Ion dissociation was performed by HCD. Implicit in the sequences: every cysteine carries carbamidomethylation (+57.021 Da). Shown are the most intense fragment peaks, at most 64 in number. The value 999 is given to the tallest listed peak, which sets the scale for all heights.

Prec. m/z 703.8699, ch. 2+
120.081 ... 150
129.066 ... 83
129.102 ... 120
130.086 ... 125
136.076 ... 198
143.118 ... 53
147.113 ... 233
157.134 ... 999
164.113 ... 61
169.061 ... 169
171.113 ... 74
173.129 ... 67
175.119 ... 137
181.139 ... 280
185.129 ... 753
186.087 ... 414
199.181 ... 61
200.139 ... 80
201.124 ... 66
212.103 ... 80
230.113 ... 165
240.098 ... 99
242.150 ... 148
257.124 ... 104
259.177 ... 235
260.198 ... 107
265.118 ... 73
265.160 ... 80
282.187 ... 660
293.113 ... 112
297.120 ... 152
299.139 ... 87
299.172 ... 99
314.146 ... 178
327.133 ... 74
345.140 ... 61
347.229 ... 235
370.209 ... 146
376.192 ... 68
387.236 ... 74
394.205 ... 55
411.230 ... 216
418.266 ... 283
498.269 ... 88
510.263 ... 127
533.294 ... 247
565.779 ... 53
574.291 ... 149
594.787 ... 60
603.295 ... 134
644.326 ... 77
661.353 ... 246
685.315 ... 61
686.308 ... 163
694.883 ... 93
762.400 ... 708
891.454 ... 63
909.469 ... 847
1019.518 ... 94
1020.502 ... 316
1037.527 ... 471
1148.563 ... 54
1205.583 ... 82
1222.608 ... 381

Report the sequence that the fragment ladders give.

With a charge of 2+, the precursor at m/z 703.8699 amounts to 1405.725 Da as a neutral molecule.

y ions: C-terminus first, starting mass water plus a proton (19.018):
y1 147.113: +128.095 = K
y2 260.198: +113.085 = L/I
y3 347.229: +87.031 = S
y4 418.266: +71.037 = A
y5 533.294: +115.028 = D
y6 661.353: +128.059 = Q
y7 762.400: +101.047 = T
y8 909.469: +147.069 = F
y9 1037.527: +128.058 = Q
y11 1222.608: +185.081 = tentatively A + N, or G + Q, order unknown
Remaining mass between the last y ion and MH+: 184.12 = tentatively A + L/I, order unknown

Reading the b ions from the N-terminus, with a proton (1.007) as the start:
b2 185.129: +184.122 = tentatively A + L/I, order unknown
b3 242.150: +57.021 = G
b4 370.209: +128.059 = Q
b5 498.269: +128.060 = Q

From these steps alone: [gap 184.122]GQQFTQDASLK. Read L as L or I.

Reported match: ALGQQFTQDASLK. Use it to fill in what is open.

184.122 = AL (calculated 184.121)
Peptide mass: 1405.720 Da (calculated).

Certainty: secure
Annotated peaks:
ion	m/z
a2	157.13
y8	909.47
b2	185.13
y7	762.40
y9	1037.53
int. GQ	186.09
y11	1222.61
y9-NH3	1020.50
y4	418.27
y5	533.29
y6	661.35
y3	347.23
y1	147.11
int. GQQ	314.15
int. TQ	230.11
imm. F	120.08
y10-H2O 2+	574.29
b3	242.15
b4	370.21
y11-NH3 2+	603.30
y9-H2O 2+	510.26
y1-NH3	130.09
y1-H2O	129.10
y2	260.20
int. QQ	257.12
int. LGQ	299.17
y9-H2O	1019.52
b5	498.27
y11-NH3	1205.58
int. TQ-H2O	212.10
y6-NH3	644.33
int. LG	171.11
int. TQD-H2O	327.13
int. SL-CO	173.13
int. SL	201.12
y8-H2O	891.45
int. TQD	345.14
y10-NH3	1148.56
int. LG-CO	143.12